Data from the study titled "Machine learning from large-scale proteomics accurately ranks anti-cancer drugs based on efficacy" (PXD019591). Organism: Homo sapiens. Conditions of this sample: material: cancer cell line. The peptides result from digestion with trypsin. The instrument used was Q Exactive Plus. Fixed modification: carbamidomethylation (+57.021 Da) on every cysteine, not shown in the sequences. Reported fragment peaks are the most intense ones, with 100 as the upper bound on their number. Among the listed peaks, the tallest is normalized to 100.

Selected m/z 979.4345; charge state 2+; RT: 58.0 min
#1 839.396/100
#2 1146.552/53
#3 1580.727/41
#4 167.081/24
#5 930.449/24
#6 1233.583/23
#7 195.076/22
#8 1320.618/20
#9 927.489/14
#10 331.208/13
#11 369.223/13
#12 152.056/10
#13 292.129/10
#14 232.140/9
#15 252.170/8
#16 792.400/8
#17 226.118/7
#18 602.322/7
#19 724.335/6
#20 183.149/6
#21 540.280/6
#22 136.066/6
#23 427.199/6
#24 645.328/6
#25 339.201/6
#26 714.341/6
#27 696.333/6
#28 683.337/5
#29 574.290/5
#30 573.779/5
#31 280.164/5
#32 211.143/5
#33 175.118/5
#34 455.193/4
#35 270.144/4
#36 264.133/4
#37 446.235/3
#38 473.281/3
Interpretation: LS[+79.9663]PPYSSPQEFAQDVGR
Certainty: 99%
Modified residues: phosphorylation on S2
Formula: C83H125N22O31P
Explained intensity: 67%
Bond coverage: 12 of 16
Source protein: Transcription intermediary factor 1-beta (TRIM28, Q13263)
Residues: 751-767
Protein's organism: Homo sapiens
Assignments:
839.396	y15^2+
1146.552	y10
1580.727	y14
930.449	precursor-H3PO4^2+
1233.583	y11
1320.618	y12
331.208	y3
232.140	y2
792.400	y7
226.118	int PQ
540.280	b5-H3PO4
645.328	y6
714.341	b7-H3PO4
574.290	y5
573.779	y10^2+
280.164	b3-H3PO4
175.118	y1
446.235	y4